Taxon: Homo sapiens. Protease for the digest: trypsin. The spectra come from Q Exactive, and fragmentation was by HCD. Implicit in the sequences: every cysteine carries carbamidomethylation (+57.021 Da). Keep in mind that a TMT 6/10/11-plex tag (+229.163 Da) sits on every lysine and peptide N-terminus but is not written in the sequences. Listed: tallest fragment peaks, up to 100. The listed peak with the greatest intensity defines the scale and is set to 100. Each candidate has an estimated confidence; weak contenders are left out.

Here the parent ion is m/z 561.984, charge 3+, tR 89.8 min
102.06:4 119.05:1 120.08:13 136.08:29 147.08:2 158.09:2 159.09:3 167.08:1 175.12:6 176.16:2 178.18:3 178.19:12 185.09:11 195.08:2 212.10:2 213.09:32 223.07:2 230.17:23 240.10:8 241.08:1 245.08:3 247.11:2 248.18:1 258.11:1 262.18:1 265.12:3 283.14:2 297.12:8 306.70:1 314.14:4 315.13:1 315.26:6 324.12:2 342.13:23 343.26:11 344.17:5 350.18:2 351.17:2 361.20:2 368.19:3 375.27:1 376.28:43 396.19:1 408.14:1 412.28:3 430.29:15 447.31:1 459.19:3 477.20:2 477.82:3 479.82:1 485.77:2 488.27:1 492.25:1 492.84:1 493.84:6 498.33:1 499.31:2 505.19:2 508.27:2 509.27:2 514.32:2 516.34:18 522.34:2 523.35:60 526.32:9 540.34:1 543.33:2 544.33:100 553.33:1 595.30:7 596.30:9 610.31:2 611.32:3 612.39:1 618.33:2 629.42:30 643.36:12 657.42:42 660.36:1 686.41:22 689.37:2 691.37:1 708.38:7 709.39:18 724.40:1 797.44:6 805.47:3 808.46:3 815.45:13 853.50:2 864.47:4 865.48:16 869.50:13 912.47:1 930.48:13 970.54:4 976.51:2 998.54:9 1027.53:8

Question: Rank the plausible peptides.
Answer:
1) ISNIPDEYFK (confidence 0.99)

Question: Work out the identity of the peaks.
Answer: 102.06 is imm(E) | 120.08 is imm(F) | 136.08 is imm(Y) | 185.09 is PD-CO internal | 213.09 is PD internal | 230.17 is intact tag | 245.08 is DE internal | 262.18 is y2++ | 315.26 is a1+ | 324.12 is PDE-H2O internal | 342.13 is PDE internal | 343.26 is b1+ | 376.28 is y1+ | 408.14 is DEY internal | 412.28 is b2-H2O+ | 430.29 is b2+ | 505.19 is PDEY internal | 516.34 is a3+ | 523.35 is y2+ | 526.32 is b3-H2O+ | 544.33 is b3+ | 629.42 is a4+ | 657.42 is b4+ | 686.41 is y3+ | 797.44 is y4-H2O+ | 815.45 is y4+ | 869.50 is b6+ | 912.47 is y5-H2O+ | 930.48 is y5+ | 970.54 is a7+ | 998.54 is b7+ | 1027.53 is y6+

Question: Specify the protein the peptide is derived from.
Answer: Lumican (LUM, P51884), residues 217 to 226.

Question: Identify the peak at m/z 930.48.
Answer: m/z 930.48 is labelled y5+, which refers to the last 5 residues (DEYFK), charge 1+.

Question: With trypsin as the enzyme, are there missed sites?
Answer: None.